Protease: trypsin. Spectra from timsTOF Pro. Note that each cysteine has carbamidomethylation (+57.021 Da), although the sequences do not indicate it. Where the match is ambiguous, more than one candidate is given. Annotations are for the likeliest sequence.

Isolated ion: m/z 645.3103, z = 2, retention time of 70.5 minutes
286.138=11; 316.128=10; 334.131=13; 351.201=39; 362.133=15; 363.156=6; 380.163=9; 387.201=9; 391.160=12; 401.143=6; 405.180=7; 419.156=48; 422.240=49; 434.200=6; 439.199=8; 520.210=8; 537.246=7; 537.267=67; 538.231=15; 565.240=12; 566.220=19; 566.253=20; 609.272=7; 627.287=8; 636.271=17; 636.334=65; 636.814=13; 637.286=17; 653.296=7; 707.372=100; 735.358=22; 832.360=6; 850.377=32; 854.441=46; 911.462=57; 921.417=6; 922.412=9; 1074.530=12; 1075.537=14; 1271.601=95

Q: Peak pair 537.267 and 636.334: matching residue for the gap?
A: The peaks are 99.067 apart, matching valine (V) with residue mass 99.068.

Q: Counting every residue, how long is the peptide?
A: Number of residues: 12.

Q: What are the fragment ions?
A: 707.372 is y7, 537.267 is y5, 636.334 is y6, 911.462 is y9, 422.240 is y4, 419.156 is b4-NH3, 854.441 is y8, 351.201 is y3, 850.377 is b8-H2O, 566.220 is b5-NH3, 362.133 is b3-NH3, 1075.537 is y10 isotope, 391.160 is internal DAFG, 1074.530 is y10, 565.240 is b5-H2O, 286.138 is internal AVD, 439.199 is internal YGFA, 921.417 is b9-H2O

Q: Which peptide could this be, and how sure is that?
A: {"QSYGFAVDAFGK": 0.99}

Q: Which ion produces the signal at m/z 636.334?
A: The ion observed at m/z 636.334 is y6. It represents the last 6 residues (VDAFGK), charge 1+.

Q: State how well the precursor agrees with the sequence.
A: theoretical_mz=645.3117; error=-2.1 ppm.

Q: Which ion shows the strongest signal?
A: Assignment for m/z 707.372: y7, i.e. the last 7 residues (AVDAFGK), charge 1+.

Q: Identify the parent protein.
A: Pyruvyl transferase 1 (pvg1, Q9UT27), residues 220 to 231.